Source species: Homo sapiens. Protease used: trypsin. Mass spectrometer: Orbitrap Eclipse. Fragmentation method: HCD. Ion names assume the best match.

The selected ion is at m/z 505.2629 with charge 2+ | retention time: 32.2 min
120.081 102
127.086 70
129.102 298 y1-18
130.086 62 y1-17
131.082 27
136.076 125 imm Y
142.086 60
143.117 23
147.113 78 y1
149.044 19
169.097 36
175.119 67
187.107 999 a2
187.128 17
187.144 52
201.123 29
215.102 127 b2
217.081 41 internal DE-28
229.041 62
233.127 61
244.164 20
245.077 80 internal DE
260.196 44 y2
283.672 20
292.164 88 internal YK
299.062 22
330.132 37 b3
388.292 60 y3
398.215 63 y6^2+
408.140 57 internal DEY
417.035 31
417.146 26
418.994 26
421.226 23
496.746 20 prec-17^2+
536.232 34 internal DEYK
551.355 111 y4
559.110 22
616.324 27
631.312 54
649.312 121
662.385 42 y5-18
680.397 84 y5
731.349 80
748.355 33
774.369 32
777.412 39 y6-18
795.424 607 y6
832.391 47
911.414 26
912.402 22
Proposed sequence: DVDEYKLK, 99%
Modified residues: none
Elemental formula: C45H72N10O16
Calculated mass: 1008.5128 Da
Precursor mass error: -1.5 ppm
Bonds covered: 6 of 7
Source protein: PH and SEC7 domain-containing protein 3 (PSD3, Q9NYI0)
Location: 963-970
Taxon: Homo sapiens
Observed mass: 1008.511 Da
Residues whose order the peaks leave open: D1-V2